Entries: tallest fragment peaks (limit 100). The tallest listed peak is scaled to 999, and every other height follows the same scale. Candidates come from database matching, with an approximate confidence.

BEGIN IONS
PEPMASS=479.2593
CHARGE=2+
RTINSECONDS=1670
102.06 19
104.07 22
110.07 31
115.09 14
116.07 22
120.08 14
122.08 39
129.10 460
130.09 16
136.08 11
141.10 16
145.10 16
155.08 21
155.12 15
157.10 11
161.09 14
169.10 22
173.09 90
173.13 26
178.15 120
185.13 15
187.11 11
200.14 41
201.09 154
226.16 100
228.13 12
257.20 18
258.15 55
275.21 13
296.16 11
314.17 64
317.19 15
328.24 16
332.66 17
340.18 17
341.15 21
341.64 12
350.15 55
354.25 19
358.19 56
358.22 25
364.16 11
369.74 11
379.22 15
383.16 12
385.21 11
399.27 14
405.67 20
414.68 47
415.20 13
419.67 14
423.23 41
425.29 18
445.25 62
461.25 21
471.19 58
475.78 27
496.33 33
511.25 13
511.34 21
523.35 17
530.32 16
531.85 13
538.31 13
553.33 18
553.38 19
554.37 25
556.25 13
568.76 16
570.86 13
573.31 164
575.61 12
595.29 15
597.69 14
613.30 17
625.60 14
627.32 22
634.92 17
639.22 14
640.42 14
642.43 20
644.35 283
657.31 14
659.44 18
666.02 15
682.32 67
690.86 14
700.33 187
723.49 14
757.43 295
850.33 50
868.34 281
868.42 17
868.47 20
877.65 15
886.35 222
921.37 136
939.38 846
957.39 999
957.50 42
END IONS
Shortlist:
1. AELAQQRAA (99%)
Modifications: none
Elemental formula: C39H68N14O14
Calculated monoisotopic mass: 956.5039 Da
Backbone bonds with an ion: 7 of 8
Organism: Homo sapiens
Precursor neutral mass: 956.504 Da
Residues the ladder does not order: A1-E2
Identified fragments: 102.06 [E immonium]; 161.09 [y2]; 173.09 [a2]; 201.09 [b2]; 296.16 [b3-H2O]; 314.17 [b3]; 317.19 [y3]; 379.22 [y7++]; 385.21 [b4]; 445.25 [y4]; 573.31 [y5]; 627.32 [y6-NH3]; 644.35 [y6]; 757.43 [y7]; 868.47 [b8]

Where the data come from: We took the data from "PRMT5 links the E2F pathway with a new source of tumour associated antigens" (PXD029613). The sample was taken from Homo sapiens. Sample details: strain: HCT116; material: colon cancer cells. No protease digestion was performed before the peptides were measured. These spectra were measured on Orbitrap Fusion Lumos.